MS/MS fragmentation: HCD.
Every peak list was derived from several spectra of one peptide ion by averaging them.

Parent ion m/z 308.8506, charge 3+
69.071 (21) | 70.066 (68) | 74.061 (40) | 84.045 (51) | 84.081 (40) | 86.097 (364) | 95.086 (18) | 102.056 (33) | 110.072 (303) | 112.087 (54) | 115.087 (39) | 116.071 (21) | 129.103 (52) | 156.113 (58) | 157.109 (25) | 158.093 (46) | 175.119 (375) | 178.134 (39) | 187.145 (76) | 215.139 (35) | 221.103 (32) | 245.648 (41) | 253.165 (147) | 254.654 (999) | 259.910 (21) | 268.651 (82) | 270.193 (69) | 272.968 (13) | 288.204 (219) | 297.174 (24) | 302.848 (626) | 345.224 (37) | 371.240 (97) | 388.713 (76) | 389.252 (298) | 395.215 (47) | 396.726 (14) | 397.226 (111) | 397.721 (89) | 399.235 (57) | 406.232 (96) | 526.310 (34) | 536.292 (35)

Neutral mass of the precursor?
Mass (neutral) 923.530 Da, computed as (m/z − 1.00728) × 3.

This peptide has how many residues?
Residues: 7.

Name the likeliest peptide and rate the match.
IREHTLR [0.99]

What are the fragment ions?
y1	175.119
y2	288.204
y3	389.252
y4	526.310
y6 2+	406.232
b2	270.193
b3	399.235
b4	536.292
b4 2+	268.651
y1-H2O	157.109
y1-NH3	158.093
y4-H2O 2+	254.654
y6-H2O 2+	397.226
y6-NH3 2+	397.721
b2-NH3	253.165
a3	371.240
prec-H2O 3+	302.848
int(TL-CO)	187.145
int(TL)	215.139
imm T	74.061
imm E-H2O	84.045
imm L/I	86.097
imm E	102.056
imm H	110.072
imm R-NH3	112.087